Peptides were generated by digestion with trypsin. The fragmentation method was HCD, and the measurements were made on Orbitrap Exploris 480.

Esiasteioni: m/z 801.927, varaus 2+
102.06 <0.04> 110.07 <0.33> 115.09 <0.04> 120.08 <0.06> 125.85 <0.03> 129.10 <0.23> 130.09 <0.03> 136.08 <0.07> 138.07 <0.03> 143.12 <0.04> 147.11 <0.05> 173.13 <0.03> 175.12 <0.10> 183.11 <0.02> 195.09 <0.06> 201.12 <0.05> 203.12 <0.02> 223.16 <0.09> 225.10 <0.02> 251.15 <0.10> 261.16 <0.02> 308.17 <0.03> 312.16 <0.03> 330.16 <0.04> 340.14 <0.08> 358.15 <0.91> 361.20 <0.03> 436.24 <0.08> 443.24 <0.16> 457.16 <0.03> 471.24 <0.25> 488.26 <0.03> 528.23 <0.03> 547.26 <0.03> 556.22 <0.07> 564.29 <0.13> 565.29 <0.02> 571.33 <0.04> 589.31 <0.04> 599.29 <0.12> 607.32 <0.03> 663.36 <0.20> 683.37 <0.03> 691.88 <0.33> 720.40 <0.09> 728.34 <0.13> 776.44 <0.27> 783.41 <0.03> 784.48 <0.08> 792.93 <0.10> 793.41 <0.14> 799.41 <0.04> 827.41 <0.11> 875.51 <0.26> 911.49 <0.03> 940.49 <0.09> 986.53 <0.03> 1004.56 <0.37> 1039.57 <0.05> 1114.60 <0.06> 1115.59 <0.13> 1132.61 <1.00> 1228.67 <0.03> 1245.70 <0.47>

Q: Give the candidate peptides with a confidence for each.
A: YGHIQEVIVQNFR
Match confidence: 0.99
Next best: nothing close

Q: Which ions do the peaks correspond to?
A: 102.06 (imm E); 110.07 (imm H); 120.08 (imm F); 136.08 (imm Y); 175.12 (y1); 195.09 (internal GH); 223.16 (internal HI-CO); 251.15 (internal HI); 308.17 (internal GHI); 330.16 (a3); 340.14 (b3-H2O); 358.15 (b3); 436.24 (y3); 443.24 (a4); 471.24 (b4); 547.26 (y4-NH3); 564.29 (y4); 599.29 (b5); 663.36 (y5); 683.37 (y11-NH3++); 691.88 (y11++); 720.40 (y12++); 728.34 (b6); 776.44 (y6); 792.93 (precursor-H2O++); 793.41 (precursor-NH3++); 799.41 (a7); 827.41 (b7); 875.51 (y7); 940.49 (b8); 1004.56 (y8); 1039.57 (b9); 1114.60 (y9-H2O); 1115.59 (y9-NH3); 1132.61 (y9); 1228.67 (y10-NH3); 1245.70 (y10)

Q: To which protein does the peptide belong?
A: 7,8-didemethyl-8-hydroxy-5-deazariboflavin synthase (cofG, Q6LYV9, Methanococcus maripaludis), residues 202 to 214.